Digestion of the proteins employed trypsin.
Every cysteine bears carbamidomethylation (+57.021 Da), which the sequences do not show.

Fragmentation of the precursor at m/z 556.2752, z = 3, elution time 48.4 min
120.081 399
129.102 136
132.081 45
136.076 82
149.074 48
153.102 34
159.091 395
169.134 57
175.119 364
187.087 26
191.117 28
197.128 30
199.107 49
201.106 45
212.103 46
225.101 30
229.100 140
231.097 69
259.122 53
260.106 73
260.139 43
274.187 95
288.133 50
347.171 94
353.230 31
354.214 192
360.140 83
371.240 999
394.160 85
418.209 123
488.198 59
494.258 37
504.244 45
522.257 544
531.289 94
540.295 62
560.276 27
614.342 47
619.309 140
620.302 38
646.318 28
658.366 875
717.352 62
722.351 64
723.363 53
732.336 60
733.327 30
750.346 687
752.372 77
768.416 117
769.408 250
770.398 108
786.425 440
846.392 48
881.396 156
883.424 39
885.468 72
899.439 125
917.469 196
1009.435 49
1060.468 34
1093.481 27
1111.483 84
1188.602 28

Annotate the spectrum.
175.119 → y1 +R
274.187 → y2 +V
371.240 → y3 +P
658.366 → y5 +TW
786.425 → y6 +Q
917.469 → y7 +M
522.257 → b4
619.309 → b5 +P
750.346 → b6 +M
881.396 → b7 +M
353.230 → y3-H2O
354.214 → y3-NH3
540.295 → y4-NH3
768.416 → y6-H2O
504.244 → b4-H2O
732.336 → b6-H2O
733.327 → b6-NH3
494.258 → a4
722.351 → a6
169.134 → PV-CO internal
197.128 → PV internal
201.106 → PM-CO internal
229.100 → PM internal
231.097 → TE internal
260.106 → MQ internal
260.139 → TW-CO internal
288.133 → TW internal
360.140 → PMM internal
394.160 → TEY internal
488.198 → PMMQ internal
136.076 → Y immonium
159.091 → W immonium

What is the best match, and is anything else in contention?
KTEYPMMQTWPVR (99%)